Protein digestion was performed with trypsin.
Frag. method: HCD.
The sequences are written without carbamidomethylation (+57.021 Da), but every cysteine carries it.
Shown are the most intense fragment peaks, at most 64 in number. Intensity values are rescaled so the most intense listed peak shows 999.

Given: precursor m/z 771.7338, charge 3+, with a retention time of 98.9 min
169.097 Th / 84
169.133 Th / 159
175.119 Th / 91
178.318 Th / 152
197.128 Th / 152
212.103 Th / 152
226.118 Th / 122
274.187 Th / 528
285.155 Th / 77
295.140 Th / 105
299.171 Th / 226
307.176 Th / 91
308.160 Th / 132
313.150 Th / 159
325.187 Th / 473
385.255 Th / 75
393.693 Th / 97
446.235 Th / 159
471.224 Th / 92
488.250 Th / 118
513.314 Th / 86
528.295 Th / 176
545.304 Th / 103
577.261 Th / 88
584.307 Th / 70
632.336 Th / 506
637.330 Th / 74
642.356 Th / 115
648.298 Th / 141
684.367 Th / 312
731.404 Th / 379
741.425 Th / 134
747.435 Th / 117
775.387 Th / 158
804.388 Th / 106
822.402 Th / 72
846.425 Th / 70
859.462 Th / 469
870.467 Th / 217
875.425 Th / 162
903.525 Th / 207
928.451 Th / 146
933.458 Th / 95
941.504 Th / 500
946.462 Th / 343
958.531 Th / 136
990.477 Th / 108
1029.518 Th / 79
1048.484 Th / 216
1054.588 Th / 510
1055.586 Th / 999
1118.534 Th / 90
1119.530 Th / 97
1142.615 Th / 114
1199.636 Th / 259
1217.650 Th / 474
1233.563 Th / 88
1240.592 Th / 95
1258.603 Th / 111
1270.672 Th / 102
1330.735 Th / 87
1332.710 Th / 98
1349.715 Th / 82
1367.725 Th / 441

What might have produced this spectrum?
{"QGLPYSSAAAPAGSPVQVSVGDVR": "99%"}

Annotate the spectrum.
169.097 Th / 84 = AP internal
169.133 Th / 159 = PV-CO internal
175.119 Th / 91 = y1
178.318 Th / 152 = none
197.128 Th / 152 = PV internal
212.103 Th / 152 = none
226.118 Th / 122 = PAG internal
274.187 Th / 528 = y2
285.155 Th / 77 = none
295.140 Th / 105 = none
299.171 Th / 226 = b3
307.176 Th / 91 = none
308.160 Th / 132 = y6-NH3(2+)
313.150 Th / 159 = PAGS internal
325.187 Th / 473 = PVQ internal
385.255 Th / 75 = none
393.693 Th / 97 = none
446.235 Th / 159 = y4
471.224 Th / 92 = none
488.250 Th / 118 = none
513.314 Th / 86 = none
528.295 Th / 176 = y10(2+)
545.304 Th / 103 = y5
577.261 Th / 88 = PYSSAA internal
584.307 Th / 70 = none
632.336 Th / 506 = y6
637.330 Th / 74 = none
642.356 Th / 115 = none
648.298 Th / 141 = none
684.367 Th / 312 = y14(2+)
731.404 Th / 379 = y7
741.425 Th / 134 = none
747.435 Th / 117 = none
775.387 Th / 158 = none
804.388 Th / 106 = b8
822.402 Th / 72 = none
846.425 Th / 70 = none
859.462 Th / 469 = y8
870.467 Th / 217 = none
875.425 Th / 162 = b9
903.525 Th / 207 = none
928.451 Th / 146 = b10-H2O
933.458 Th / 95 = none
941.504 Th / 500 = y9-NH3
946.462 Th / 343 = b10
958.531 Th / 136 = y9
990.477 Th / 108 = none
1029.518 Th / 79 = none
1048.484 Th / 216 = none
1054.588 Th / 510 = none
1055.586 Th / 999 = y10
1118.534 Th / 90 = none
1119.530 Th / 97 = none
1142.615 Th / 114 = y11
1199.636 Th / 259 = y12
1217.650 Th / 474 = none
1233.563 Th / 88 = none
1240.592 Th / 95 = b14-H2O
1258.603 Th / 111 = b14
1270.672 Th / 102 = y13
1330.735 Th / 87 = none
1332.710 Th / 98 = none
1349.715 Th / 82 = y14-H2O
1367.725 Th / 441 = y14

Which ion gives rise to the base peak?
That's y10 at m/z 1055.586, in other words the last 10 residues (PVQVSVGDVR), charge 1+.

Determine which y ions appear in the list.
y1, y2, y4, y5, y6, y7, y8, y9, y10, y11, y12, y13 and y14.